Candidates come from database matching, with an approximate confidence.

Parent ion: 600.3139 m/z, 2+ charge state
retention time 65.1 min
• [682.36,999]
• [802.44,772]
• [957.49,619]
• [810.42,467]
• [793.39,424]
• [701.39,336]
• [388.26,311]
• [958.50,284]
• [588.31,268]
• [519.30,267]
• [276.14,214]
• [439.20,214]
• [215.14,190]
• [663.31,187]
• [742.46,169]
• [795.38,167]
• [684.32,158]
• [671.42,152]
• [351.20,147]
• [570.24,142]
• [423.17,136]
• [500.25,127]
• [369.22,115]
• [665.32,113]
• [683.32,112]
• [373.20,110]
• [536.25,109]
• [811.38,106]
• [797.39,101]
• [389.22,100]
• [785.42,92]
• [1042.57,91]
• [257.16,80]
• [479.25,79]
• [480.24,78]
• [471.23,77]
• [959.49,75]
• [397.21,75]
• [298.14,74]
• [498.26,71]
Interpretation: ELFQYMLQK (0.99)
Modifications: none
Molecular formula: C56H86N12O15S
Calculated mass: 1198.6056 Da
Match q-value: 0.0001
Residues whose order the peaks leave open: E1-L2, L7-K9
Ions assigned:
• [682.36,999] y5
• [802.44,772] n/a
• [957.49,619] y7
• [810.42,467] y6
• [793.39,424] y6-NH3
• [701.39,336] n/a
• [388.26,311] y3
• [958.50,284] n/a
• [588.31,268] n/a
• [519.30,267] y4
• [276.14,214] int FQ
• [439.20,214] int FQY
• [215.14,190] a2
• [663.31,187] b5-H2O
• [742.46,169] n/a
• [795.38,167] n/a
• [684.32,158] n/a
• [671.42,152] n/a
• [351.20,147] n/a
• [570.24,142] int FQYM
• [423.17,136] int QYM
• [500.25,127] b4-H2O
• [369.22,115] n/a
• [665.32,113] n/a
• [683.32,112] n/a
• [373.20,110] n/a
• [536.25,109] int QYML
• [811.38,106] n/a
• [797.39,101] n/a
• [389.22,100] int LFQ
• [785.42,92] n/a
• [1042.57,91] n/a
• [257.16,80] y2-H2O
• [479.25,79] y7++
• [480.24,78] n/a
• [471.23,77] n/a
• [959.49,75] n/a
• [397.21,75] n/a
• [298.14,74] n/a
• [498.26,71] n/a

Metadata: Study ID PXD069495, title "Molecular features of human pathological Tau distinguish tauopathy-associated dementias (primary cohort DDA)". Organism of origin: Homo sapiens. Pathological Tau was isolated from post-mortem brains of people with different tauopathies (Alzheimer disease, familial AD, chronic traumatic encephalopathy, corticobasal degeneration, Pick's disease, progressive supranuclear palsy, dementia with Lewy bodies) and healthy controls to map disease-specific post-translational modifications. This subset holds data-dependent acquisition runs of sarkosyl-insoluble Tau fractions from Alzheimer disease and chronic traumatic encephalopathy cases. Recorded for this sample: material: cerebral cortex; clinical group: chronic traumatic encephalopathy; extract: sarkosyl-insoluble fraction. Digestion enzyme: trypsin. What were the spectra measured on? timsTOF Pro.